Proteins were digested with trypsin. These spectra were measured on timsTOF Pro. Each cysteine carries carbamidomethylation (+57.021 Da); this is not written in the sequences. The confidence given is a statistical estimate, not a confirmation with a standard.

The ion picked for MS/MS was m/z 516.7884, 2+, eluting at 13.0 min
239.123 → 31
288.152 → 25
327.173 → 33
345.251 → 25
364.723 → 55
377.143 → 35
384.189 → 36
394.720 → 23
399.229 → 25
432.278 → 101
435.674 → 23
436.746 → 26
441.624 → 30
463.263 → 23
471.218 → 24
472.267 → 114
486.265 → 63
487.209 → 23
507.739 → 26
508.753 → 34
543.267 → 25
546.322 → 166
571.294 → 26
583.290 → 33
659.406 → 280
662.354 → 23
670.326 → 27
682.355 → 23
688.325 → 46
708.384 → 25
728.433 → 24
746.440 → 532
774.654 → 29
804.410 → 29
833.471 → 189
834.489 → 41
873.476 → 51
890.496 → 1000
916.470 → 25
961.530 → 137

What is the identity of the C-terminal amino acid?
K, that is, lysine.

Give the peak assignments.
mz,ion
345.25,y3
432.28,y4
546.32,y5
659.41,y6
746.44,y7
833.47,y8
890.50,y9
961.53,y10
688.33,b8
728.43,y7-H2O
364.72,y7-H2O 2+
873.48,y9-NH3
436.75,y9-H2O 2+
472.27,y10-H2O 2+
583.29,b7-H2O

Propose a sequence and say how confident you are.
AAGSSLNSVVK (high, 99%)

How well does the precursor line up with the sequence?
Error in ppm: +1.1 (calculated m/z 516.7878).

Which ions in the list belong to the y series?
y3, y4, y5, y6, y7, y8, y9 and y10.

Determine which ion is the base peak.
m/z 890.496 is assigned as y9, that is, the last 9 residues (GSSLNSVVK), charge 1+.

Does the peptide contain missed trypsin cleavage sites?
It has none.